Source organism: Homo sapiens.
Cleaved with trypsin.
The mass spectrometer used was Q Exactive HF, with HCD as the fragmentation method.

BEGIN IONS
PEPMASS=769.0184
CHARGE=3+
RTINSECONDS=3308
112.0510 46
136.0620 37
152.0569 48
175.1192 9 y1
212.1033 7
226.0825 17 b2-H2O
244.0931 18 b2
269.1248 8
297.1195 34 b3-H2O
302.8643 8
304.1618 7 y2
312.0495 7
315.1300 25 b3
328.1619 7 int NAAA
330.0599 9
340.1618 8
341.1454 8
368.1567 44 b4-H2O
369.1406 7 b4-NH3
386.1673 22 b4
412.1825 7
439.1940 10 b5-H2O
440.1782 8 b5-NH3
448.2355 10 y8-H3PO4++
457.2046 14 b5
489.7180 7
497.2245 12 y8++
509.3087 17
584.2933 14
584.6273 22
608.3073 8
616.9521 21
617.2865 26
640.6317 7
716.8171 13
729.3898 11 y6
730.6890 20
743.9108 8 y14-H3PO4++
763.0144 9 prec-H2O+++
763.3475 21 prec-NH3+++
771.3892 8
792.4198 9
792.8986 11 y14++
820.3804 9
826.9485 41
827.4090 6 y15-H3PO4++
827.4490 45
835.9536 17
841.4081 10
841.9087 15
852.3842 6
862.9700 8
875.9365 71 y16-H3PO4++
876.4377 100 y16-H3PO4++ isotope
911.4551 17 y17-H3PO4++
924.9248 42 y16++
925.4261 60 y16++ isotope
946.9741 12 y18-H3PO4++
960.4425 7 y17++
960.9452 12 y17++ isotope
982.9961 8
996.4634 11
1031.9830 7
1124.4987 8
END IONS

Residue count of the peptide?
It contains 21 residues.

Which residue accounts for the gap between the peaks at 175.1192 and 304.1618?
The observed gap, 129.0426, agrees with the residue mass of glutamate (E), 129.0426.

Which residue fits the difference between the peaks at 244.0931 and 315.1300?
For a gap of 71.0369, the match is alanine (A), with residue mass 71.0371.

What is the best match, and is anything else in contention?
1. ENAAAPS(ph)PVRAPAPS(ph)PAKEER 99%

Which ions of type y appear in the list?
y1, y2, y6, y8, y14, y16 and y17.

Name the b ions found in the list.
b2, b3, b4 and b5.

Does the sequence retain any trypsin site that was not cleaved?
The sequence shows 2: after R10 and K18.